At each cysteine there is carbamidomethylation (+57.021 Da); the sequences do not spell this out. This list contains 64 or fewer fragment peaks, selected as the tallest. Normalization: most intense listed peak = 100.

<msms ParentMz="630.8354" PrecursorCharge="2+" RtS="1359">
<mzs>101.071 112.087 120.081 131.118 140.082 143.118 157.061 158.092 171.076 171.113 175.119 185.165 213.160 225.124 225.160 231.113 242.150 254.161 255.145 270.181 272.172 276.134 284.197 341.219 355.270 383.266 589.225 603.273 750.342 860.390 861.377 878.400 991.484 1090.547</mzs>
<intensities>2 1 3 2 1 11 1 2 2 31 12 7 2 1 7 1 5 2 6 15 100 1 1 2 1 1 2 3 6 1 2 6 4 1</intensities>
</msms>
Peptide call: VAVIQFSEDPR
Conf.: almost certain, 99%
Chemical formula: C56H89N15O18
Monoisotopic mass: 1259.6510 Da
Precursor error: +4.2 ppm
Taxon: Equus caballus
What each peak is: 272.172 (y2+); 171.113 (b2+); 270.181 (b3+); 175.119 (y1+); 143.118 (a2+); 185.165 (VI-CO internal); 878.400 (y7+); 255.145 (y2-NH3+); 750.342 (y6+); 242.150 (IQ internal); 991.484 (y8+); 120.081 (imm. F); 603.273 (y5+); 213.160 (VI internal); 101.071 (imm. Q); 254.161 (y2-H2O+); 861.377 (y7-NH3+); 341.219 (VIQ internal); 158.092 (y1-NH3+); 112.087 (imm. R-NH3); 355.270 (a4+); 1090.547 (y9+); 284.197 (AVI internal); 276.134 (QF internal); 860.390 (y7-H2O+); 383.266 (b4+)

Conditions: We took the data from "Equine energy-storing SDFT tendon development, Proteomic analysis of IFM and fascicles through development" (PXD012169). The origin of the sample is Equus caballus. The sample: material: superficial digital flexor tendon interfascicular matrix. Protease: trypsin. Measurements were performed with Q Exactive as the instrument.